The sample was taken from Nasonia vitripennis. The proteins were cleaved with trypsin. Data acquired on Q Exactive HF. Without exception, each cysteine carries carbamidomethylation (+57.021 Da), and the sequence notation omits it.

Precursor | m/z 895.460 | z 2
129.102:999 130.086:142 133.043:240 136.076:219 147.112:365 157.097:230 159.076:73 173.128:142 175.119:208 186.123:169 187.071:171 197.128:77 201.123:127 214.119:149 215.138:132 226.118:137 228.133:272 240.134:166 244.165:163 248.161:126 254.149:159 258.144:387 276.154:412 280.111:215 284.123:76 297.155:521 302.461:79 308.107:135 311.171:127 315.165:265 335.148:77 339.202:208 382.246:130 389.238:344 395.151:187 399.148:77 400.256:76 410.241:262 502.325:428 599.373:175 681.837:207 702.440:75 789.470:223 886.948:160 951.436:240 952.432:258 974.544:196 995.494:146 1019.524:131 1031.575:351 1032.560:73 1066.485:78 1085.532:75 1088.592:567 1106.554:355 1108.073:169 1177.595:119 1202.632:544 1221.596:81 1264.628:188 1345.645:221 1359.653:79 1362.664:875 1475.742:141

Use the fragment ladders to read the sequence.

Given a precursor m/z of 895.460 and a charge of 2+, the neutral mass equals 1788.905 Da.

We read the y series from the C-terminus, starting from water plus a proton (19.018):
y1 147.112: +128.094 = K
y2 276.154: +129.042 = E
y3 389.238: +113.084 = L/I
y4 502.325: +113.087 = L/I
y6 702.440: +200.115 = maybe L/I + S, or T + V; order not shown
y7 789.470: +87.030 = S
y? 974.544: +185.074 = maybe A + N, or G + Q; order not shown
y? 1031.575: +57.031 = G
y? 1088.592: +57.017 = G
y? 1202.632: +114.040 = N
y? 1362.664: +160.032 = C(+57.02)
y? 1475.742: +113.078 = L/I
Taking the last y ion from MH+ leaves 314.17 = maybe K + W; order not shown

Beginning at a proton (1.007), read the b ions from the N-terminus:
b? 157.097: +156.090 = maybe R, or G + V; order not shown
b? 228.133: +71.036 = A
b? 315.165: +87.032 = S

From these steps alone: [156.090 Da]ASLCNGG[185.074 Da]S[200.115 Da]LLEK. Each L may be isoleucine.

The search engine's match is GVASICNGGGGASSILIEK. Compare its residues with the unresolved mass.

Gap 156.090 -> GV (156.090)
Gap 185.074 -> GGA (185.080)
Gap 200.115 -> SI (200.116)
The peptide's calculated mass is 1788.904 Da.

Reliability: secure
Annotation: a2 at 129.102 | y14 at 1362.664 | y12 at 1088.592 | y13 at 1202.632 | b4-H2O at 297.155 | y4 at 502.325 | y2 at 276.154 | y2-H2O at 258.144 | y1 at 147.112 | y11 at 1031.575 | y3 at 389.238 | b3 at 228.133 | b4 at 315.165 | b5-H2O at 410.241 | imm(C(cam)) at 133.043 | b2 at 157.097 | y7 at 789.470 | y14-NH3 at 1345.645 | y14++ at 681.837 | y10 at 974.544 | prec-NH3++ at 886.948 | internal SI-CO at 173.128 | y1-NH3 at 130.086 | y15 at 1475.742 | internal SI at 201.123 | y6 at 702.440 | internal AS at 159.076